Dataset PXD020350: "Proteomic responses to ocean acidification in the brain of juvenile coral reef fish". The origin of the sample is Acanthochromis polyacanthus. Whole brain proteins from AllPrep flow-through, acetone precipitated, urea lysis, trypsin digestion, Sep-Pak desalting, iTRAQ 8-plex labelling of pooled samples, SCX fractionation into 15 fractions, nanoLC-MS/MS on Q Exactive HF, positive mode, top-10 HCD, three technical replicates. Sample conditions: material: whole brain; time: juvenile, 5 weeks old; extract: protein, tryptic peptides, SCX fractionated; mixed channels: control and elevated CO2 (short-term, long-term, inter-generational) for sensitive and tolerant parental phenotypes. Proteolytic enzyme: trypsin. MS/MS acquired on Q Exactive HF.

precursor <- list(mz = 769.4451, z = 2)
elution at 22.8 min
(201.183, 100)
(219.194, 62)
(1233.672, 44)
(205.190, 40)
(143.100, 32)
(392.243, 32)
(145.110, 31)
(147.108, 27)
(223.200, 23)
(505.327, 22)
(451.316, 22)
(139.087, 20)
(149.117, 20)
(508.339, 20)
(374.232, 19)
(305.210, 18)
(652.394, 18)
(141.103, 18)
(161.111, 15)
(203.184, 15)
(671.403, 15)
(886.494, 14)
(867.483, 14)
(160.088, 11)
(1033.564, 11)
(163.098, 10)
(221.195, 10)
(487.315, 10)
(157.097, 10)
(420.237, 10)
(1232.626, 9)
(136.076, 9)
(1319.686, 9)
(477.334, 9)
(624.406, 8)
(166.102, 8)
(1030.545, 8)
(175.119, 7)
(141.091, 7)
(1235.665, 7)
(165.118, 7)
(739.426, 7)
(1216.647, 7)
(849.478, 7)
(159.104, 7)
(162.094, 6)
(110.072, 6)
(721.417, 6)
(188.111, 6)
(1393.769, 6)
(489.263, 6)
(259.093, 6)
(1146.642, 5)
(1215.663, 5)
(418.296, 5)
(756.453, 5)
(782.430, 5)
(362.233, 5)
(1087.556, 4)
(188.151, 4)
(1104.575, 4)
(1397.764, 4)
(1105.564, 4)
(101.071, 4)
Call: (+304.21)-SLFSQYGK(+304.21)
Estimated confidence: high
Close rivals: none
Mods: an iTRAQ 8-plex tag on the N-terminus and an iTRAQ 8-plex tag on K8 | Formula: C57[13C]14H112N16[15N]2O19 | Calculated monoisotopic mass: 1536.8762 Da | Explained intensity: 28% | Bonds covered: 7 of 7 | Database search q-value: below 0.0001 | Protein: RNA binding motif protein 4.1 (A0A3Q1F1R4) | Protein positions: 20-27 | Measured neutral mass: 1536.876 Da | Stretches of unproven order: none
Explained peaks: y1 = 451.316; y2 = 508.339; y3 = 671.403; y5 = 886.494; y6 = 1033.564; y7 = 1146.642; b1 = 392.243; b2 = 505.327; b3 = 652.394; b4 = 739.426; b5 = 867.483; b6 = 1030.545; y4-NH3 = 782.430; b2-H2O = 487.315; b4-H2O = 721.417; b5-H2O = 849.478; a2 = 477.334; a3 = 624.406; imm. Q = 101.071; imm. Y = 136.076; whole tag = 305.210